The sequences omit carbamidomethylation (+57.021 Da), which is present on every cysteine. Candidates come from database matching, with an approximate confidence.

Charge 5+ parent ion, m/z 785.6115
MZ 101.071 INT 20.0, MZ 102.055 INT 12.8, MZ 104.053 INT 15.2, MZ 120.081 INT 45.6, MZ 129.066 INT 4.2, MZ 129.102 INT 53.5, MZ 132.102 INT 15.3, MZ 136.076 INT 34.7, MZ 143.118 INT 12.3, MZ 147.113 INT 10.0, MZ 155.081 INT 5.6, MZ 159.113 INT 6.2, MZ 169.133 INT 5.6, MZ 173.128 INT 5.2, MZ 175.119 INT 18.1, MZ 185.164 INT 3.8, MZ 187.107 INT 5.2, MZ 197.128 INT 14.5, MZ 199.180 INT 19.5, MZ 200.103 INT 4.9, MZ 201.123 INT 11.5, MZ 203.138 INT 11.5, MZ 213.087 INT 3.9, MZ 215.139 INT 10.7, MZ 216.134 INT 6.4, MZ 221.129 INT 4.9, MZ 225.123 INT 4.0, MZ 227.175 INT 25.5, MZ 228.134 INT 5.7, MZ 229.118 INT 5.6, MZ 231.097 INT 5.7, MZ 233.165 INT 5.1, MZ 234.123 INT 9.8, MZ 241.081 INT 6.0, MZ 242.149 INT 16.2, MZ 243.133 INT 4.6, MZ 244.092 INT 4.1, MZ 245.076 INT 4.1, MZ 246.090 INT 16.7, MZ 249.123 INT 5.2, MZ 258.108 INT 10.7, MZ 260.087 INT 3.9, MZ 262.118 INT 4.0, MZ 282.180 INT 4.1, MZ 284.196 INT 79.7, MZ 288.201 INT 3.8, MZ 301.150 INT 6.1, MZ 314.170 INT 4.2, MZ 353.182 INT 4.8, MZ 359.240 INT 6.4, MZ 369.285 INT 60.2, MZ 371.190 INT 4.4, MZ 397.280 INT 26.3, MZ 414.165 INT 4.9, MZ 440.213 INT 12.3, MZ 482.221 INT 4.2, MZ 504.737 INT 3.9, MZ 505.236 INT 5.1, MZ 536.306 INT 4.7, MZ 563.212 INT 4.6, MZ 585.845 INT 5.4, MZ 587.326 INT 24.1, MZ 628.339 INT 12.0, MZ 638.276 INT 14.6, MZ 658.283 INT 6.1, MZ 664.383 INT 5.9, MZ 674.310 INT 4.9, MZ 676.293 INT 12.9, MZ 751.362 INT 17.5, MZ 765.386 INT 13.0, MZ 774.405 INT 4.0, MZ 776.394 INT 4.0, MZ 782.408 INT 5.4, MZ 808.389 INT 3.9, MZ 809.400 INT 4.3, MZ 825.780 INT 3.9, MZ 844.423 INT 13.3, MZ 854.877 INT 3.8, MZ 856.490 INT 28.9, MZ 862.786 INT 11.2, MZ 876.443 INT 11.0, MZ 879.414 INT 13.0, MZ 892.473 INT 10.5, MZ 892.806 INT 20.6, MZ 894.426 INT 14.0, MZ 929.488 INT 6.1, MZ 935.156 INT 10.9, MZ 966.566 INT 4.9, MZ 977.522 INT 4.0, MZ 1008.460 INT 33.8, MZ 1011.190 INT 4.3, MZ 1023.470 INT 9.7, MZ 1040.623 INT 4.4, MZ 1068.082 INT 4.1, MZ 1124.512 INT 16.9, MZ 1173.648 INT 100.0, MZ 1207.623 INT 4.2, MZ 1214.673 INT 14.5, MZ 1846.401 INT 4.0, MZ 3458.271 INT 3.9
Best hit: LHEEEIQELQAQIQEQHVQIDVDVSKPDLTAALR with an M+1 precursor
How sure: 90%
Calculated monoisotopic mass: 3922.0072 Da
Source protein: Vimentin (VIM, P08670)
Protein's organism: Homo sapiens
Stretches of unproven order: L1-E5, L9-Q12, I13-D23, S25-K26, P27-A31
Annotation:
  101.071 Imm-Q
  102.055 Imm-E
  175.119 y1
  288.201 y2
  359.240 y3
  440.213 b7(2+)
  504.737 b8(2+)
  505.236 b8(2+)+i
  536.306 y10(2+)
  585.845 y11(2+)
  638.276 b5
  751.362 b6
  825.780 y22(3+)
  856.490 y8
  879.414 b7
  966.566 y9-H2O
  1008.460 b8

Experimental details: Organism: Homo sapiens. The sample was digested using trypsin. Spectra were acquired by HCD fragmentation.